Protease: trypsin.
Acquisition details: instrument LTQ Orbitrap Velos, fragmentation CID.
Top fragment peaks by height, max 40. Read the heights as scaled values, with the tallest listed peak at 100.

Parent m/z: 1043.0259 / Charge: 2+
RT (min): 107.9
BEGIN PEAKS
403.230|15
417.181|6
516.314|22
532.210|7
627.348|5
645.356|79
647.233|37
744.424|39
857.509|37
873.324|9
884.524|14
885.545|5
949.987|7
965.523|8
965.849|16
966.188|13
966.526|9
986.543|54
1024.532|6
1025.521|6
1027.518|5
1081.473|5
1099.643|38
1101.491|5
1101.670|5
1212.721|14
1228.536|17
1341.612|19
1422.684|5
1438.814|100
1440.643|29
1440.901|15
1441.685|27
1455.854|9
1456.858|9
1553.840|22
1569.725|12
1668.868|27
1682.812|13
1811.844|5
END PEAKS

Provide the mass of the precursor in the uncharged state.
The expression (m/z − 1.00728) × 2 evaluates to 2084.037 Da.

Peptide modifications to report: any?
None to report.

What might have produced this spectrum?
ADMVDDPELLELVELEVR
Confidence in the match: secure

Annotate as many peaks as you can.
403.230: y3
516.314: y4
645.356: y5
744.424: y6
857.509: y7
986.543: y8
1099.643: y9
1212.721: y10
1438.814: y12
1553.840: y13
1668.868: y14
949.987: y16++
417.181: b4
532.210: b5
647.233: b6
873.324: b8
1228.536: b11
1341.612: b12
1569.725: b14
1682.812: b15
1811.844: b16
627.348: y5-H2O
1081.473: b10-H2O
1422.684: b13-H2O

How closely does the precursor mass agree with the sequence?
m/z (calc) = 1043.0246; error = +1.2 ppm.

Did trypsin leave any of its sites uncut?
None were missed.

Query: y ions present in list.
y3, y4, y5, y6, y7, y8, y9, y10, y12, y13, y14 and y16.